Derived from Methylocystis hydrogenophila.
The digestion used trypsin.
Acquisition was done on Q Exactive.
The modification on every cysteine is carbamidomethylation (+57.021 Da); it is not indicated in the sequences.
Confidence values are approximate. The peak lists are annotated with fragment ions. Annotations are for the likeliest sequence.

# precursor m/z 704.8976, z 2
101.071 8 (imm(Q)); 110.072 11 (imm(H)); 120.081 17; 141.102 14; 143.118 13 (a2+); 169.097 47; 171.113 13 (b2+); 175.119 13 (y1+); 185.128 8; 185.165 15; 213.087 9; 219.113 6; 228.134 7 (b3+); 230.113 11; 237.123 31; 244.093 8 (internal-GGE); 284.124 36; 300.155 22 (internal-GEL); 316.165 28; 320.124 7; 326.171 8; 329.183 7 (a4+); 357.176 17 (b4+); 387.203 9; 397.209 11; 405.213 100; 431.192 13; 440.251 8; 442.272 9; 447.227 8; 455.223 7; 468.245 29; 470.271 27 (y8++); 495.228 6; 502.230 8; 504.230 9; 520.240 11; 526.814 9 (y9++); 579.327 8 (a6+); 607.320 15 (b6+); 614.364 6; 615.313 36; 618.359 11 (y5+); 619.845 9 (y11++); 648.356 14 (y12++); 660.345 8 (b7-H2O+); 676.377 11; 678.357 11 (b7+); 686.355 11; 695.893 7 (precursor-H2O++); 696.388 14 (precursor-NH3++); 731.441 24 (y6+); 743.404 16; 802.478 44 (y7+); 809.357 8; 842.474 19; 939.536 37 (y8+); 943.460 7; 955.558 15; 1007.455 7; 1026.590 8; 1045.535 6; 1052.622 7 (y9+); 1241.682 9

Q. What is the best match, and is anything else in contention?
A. LGGELHALQLTTR (0.99)

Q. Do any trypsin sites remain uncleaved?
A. It has none.